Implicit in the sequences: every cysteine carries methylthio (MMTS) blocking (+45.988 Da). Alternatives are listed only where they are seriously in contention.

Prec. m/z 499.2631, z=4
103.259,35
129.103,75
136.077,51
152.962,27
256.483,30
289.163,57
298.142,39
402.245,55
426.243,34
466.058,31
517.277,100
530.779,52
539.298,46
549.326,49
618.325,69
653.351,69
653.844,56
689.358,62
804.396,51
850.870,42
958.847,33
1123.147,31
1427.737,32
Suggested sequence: KPAEPTKPNNLDATDINR [90%]
Calculated mass: 1993.0229 Da; Bond coverage: 8 of 17; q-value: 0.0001; Source protein: 3-hydroxy-3-methylglutaryl-coenzyme A reductase 1 (HMG1, P12683); Organism: Saccharomyces cerevisiae
Peak labels:
103.259,35 n/a
129.103,75 n/a
136.077,51 n/a
152.962,27 n/a
256.483,30 n/a
289.163,57 y2
298.142,39 internal PAE
402.245,55 y3
426.243,34 b4
466.058,31 n/a
517.277,100 y4
530.779,52 b10-NH3++
539.298,46 b10++
549.326,49 n/a
618.325,69 y5
653.351,69 b12++
653.844,56 n/a
689.358,62 y6
804.396,51 y7
850.870,42 n/a
958.847,33 n/a
1123.147,31 n/a
1427.737,32 n/a

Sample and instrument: The sample analysed here came from Saccharomyces cerevisiae. The sample: material: mitochondria; method: Orbitrap Exploris 480, DDA positive mode. Protease: trypsin.